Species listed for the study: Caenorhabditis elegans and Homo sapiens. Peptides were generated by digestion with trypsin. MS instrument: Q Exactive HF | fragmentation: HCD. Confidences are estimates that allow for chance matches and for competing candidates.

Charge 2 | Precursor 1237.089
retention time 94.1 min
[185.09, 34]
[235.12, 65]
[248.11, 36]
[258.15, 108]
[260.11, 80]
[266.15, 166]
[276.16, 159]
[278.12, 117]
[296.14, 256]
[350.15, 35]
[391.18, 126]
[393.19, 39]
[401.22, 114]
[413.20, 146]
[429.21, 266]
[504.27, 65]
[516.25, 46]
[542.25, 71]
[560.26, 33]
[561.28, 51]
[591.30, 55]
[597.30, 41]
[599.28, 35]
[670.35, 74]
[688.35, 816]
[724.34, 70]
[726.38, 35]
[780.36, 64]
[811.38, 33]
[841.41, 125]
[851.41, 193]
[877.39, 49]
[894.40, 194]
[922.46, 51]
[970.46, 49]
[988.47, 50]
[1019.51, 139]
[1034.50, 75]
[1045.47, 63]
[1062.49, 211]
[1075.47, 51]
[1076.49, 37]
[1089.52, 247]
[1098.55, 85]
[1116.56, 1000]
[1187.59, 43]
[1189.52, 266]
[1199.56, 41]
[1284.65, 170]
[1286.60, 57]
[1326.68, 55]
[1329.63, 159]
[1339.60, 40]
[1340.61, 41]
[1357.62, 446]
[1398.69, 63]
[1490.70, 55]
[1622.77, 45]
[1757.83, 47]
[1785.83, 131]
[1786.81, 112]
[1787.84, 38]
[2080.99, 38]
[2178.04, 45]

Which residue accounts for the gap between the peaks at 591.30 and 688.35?
Spacing 97.05 -> proline (P), residue mass 97.05.

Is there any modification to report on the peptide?
No, nothing to report.

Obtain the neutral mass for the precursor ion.
2472.163 Da; that is (m/z − 1.00728) times 2.

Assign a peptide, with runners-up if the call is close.
ASHPPAYSTYNPAPPAYPSLDEK, 99%

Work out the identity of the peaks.
y10+ = 1116.56, y6+ = 688.35, b13+ = 1357.62, b11+ = 1189.52, int(PPAY) = 429.21, b3+ = 296.14, y20++ = 1089.52, b9-H2O+ = 894.40, y7+ = 851.41, y12+ = 1284.65, int(PPA) = 266.15, y2+ = 276.16, a13+ = 1329.63, int(PSLD) = 413.20, y9+ = 1019.51, b17+ = 1785.83, y3+ = 391.18, b3-H2O+ = 278.12, y2-H2O+ = 258.15, y10-H2O+ = 1098.55, y6-H2O+ = 670.35, int(PSLDE) = 542.25, b7+ = 724.34, int(HP) = 235.12, y4+ = 504.27, y13+ = 1398.69, b12+ = 1286.60, y5+ = 591.30, b6+ = 561.28, y8+ = 922.46, b10+ = 1075.47, a17+ = 1757.83, int(PPAYS) = 516.25, b16+ = 1622.77, y20+ = 2178.04, y11+ = 1187.59, int(PAPPAY) = 597.30, b13-NH3+ = 1340.61, b13-H2O+ = 1339.60, b4+ = 393.19, y19+ = 2080.99, int(PS) = 185.09, b8+ = 811.38

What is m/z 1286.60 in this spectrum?
At m/z 1286.60 the ion is b12+, which denotes the first 12 residues (ASHPPAYSTYNP), charge 1+.

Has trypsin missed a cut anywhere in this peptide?
No, none.